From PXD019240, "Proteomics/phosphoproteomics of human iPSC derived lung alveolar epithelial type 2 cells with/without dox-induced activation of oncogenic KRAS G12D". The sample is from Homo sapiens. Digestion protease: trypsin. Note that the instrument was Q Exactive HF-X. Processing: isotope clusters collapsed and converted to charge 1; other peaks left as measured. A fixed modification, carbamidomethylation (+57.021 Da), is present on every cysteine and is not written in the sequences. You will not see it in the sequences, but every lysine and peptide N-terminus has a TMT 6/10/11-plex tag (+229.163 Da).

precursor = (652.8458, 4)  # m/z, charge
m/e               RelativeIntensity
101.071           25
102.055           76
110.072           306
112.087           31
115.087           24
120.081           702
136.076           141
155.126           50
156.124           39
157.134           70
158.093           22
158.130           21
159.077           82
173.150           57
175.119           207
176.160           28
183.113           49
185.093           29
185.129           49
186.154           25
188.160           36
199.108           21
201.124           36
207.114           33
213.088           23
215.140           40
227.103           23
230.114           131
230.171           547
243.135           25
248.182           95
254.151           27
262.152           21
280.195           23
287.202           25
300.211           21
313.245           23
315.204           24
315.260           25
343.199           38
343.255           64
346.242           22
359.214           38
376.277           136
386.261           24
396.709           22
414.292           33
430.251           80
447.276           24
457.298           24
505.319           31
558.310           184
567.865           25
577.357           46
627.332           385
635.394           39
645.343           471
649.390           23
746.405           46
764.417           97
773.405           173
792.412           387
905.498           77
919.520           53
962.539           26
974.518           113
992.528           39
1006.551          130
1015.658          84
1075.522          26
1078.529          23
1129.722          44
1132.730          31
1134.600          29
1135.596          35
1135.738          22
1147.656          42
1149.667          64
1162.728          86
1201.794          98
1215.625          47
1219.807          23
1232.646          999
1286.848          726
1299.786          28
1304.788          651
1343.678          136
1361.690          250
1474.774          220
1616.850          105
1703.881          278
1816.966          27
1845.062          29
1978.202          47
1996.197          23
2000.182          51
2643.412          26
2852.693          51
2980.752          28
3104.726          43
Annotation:
| m/z | ion |
|---|---|
| 101.071 | immonium Q |
| 102.055 | immonium E |
| 112.087 | immonium R-NH3 |
| 120.081 | immonium F |
| 157.134 | internal AI-CO |
| 158.093 | y(1)-NH3 |
| 159.077 | internal SA |
| 175.119 | y(1) |
| 183.113 | internal IS-H2O |
| 185.129 | internal AI |
| 199.108 | internal EP-CO |
| 201.124 | internal IS |
| 215.140 | internal IE-CO |
| 227.103 | internal EP |
| 230.114 | internal SAA |
| 230.171 | cleaved tag |
| 243.135 | internal IE |
| 343.199 | internal ISAA |
| 359.214 | b(1) |
| 430.251 | b(2) |
| 558.310 | b(3) |
| 627.332 | b(4)-H2O |
| 645.343 | b(4) |
| 764.417 | a(5) |
| 773.405 | y(12)++ |
| 792.412 | b(5) |
| 905.498 | b(6) |
| 919.520 | y(6) |
| 974.518 | b(7)-H2O |
| 992.528 | b(7) |
| 1006.551 | y(7) |
| 1134.600 | b(9) |
| 1135.596 | y(8) |
| 1215.625 | y(9)-NH3 |
| 1232.646 | y(9) |
| 1343.678 | y(10)-H2O |
| 1361.690 | y(10) |
| 1474.774 | y(11) |
| 1616.850 | y(13) |
| 1703.881 | y(14) |
| 1816.966 | y(15) |
Peptide call: EAQSFISAAIEPESGKSNER
Confidence: 99%
Elemental formula: C106[13C]8H184N28[15N]2O39
Calculated monoisotopic mass: 2607.3546 Da
Backbone bonds with an ion: 15 of 19
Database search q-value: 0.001
Protein: Splicing regulatory glutamine/lysine-rich protein 1 (SREK1, Q8WXA9)
Observed mass: 2607.354 Da